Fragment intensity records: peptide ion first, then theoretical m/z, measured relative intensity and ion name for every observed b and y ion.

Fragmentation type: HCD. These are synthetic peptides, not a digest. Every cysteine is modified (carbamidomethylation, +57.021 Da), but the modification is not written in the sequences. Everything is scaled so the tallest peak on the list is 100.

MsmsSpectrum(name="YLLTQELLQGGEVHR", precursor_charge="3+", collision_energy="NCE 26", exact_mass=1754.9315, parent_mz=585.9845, peakList={175.119: (5.0, "y1"), 277.155: (42.0, "b2"), 312.178: (5.0, "y2"), 327.670: (4.0, "y6^2+"), 390.239: (4.0, "b3"), 391.699: (6.0, "y7^2+"), 411.246: (5.0, "y3"), 448.241: (4.0, "y8^2+"), 491.286: (2.0, "b4"), 504.783: (3.0, "y9^2+"), 540.289: (2.0, "y4"), 569.304: (6.0, "y10^2+"), 597.310: (7.0, "y5"), 619.345: (1.0, "b5"), 633.333: (15.0, "y11^2+"), 654.332: (42.0, "y6"), 683.857: (45.0, "y12^2+"), 740.399: (100.0, "y13^2+"), 748.388: (9.0, "b6"), 782.390: (30.0, "y7"), 796.941: (14.0, "y14^2+"), 861.472: (8.0, "b7"), 895.474: (14.0, "y8"), 974.556: (2.0, "b8"), 1008.559: (5.0, "y9"), 1137.601: (4.0, "y10")})

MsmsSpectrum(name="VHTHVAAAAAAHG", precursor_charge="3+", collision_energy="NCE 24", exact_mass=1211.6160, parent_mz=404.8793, peakList={213.098: (43.0, "y2"), 213.608: (3.0, "y5^2+"), 237.135: (18.0, "b2"), 238.124: (21.0, "b4^2+"), 249.127: (6.0, "y6^2+"), 284.135: (13.0, "y3"), 284.646: (6.0, "y7^2+"), 287.658: (62.0, "b5^2+"), 320.164: (7.0, "y8^2+"), 323.177: (100.0, "b6^2+"), 338.182: (12.0, "b3"), 355.172: (23.0, "y4"), 358.696: (52.0, "b7^2+"), 369.698: (2.0, "y9^2+"), 394.214: (24.0, "b8^2+"), 426.210: (46.0, "y5"), 429.733: (22.0, "b9^2+"), 438.228: (3.0, "y10^2+"), 465.251: (21.0, "b10^2+"), 475.241: (88.0, "b4"), 488.752: (27.0, "y11^2+"), 497.247: (50.0, "y6"), 500.770: (4.0, "b11^2+"), 557.281: (22.0, "y12^2+"), 568.284: (74.0, "y7"), 574.310: (12.0, "b5"), 639.321: (45.0, "y8"), 645.347: (4.0, "b6"), 716.384: (6.0, "b7"), 738.389: (8.0, "y9"), 787.421: (3.0, "b8"), 858.458: (3.0, "b9"), 875.448: (1.0, "y10"), 929.495: (2.0, "b10")})

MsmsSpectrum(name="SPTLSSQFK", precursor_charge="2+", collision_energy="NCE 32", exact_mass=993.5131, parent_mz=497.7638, peakList={147.113: (17.0, "y1"), 185.092: (50.0, "b2"), 286.140: (20.0, "b3"), 294.181: (32.0, "y2"), 355.198: (3.0, "y6^2+"), 399.224: (5.0, "b4"), 422.240: (6.0, "y3"), 454.248: (64.0, "y8^2+"), 486.256: (2.0, "b5"), 509.272: (23.0, "y4"), 596.304: (100.0, "y5"), 709.388: (58.0, "y6"), 810.436: (76.0, "y7"), 907.488: (3.0, "y8")})

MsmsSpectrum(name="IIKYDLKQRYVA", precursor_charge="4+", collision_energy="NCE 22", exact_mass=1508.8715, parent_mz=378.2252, peakList={227.175: (2.0, "b2"), 382.724: (2.0, "y6^2+"), 428.575: (14.0, "y10^3+"), 439.266: (24.0, "y7^2+"), 441.259: (2.0, "b10^3+"), 466.270: (100.0, "y11^3+"), 474.282: (8.0, "b11^3+"), 496.780: (3.0, "y8^2+"), 578.311: (30.0, "y9^2+"), 633.361: (3.0, "b5"), 636.346: (4.0, "y5"), 642.359: (18.0, "y10^2+")})